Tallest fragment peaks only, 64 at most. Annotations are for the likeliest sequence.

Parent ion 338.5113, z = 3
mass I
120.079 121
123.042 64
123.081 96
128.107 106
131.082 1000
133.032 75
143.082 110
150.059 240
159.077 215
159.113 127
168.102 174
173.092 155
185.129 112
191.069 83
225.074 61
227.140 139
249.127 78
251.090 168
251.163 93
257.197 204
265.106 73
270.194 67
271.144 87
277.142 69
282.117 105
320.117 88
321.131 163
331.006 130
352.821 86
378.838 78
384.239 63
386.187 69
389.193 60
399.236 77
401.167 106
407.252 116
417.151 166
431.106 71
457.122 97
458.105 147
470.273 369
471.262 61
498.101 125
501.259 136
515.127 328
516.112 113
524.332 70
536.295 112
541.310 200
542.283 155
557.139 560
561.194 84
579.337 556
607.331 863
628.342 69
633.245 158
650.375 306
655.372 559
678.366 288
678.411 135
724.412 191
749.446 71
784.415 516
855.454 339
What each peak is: 150.06 -> y1+, 249.13 -> y2+, 386.19 -> y3+, 542.28 -> y4+, 655.37 -> y5+, 784.42 -> y6+, 855.45 -> y7+, 159.08 -> b2+, 628.34 -> b6+, 131.08 -> a2+, 399.24 -> ELR internal, 407.25 -> LRH internal, 470.27 -> AELR internal, 536.30 -> ELRH internal
Ranking:
  SAAELRHVM - 99%
Formula: C42H72N14O13S
Calculated mass: 1012.5124 Da
Mass error: -0.3 ppm
Matched intensity: 33%
Cleavages seen: 7 of 8
Observed mass: 1012.512 Da

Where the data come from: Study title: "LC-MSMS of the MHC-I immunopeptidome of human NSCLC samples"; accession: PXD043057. The sample originates from Homo sapiens. The sample: material: lung tumor tissue; clinical group: non-small cell lung carcinoma; extract: MHC class I immunoprecipitation (W6/32), eluted peptides. No protease was used to prepare these peptides. Instrument | orbitrap.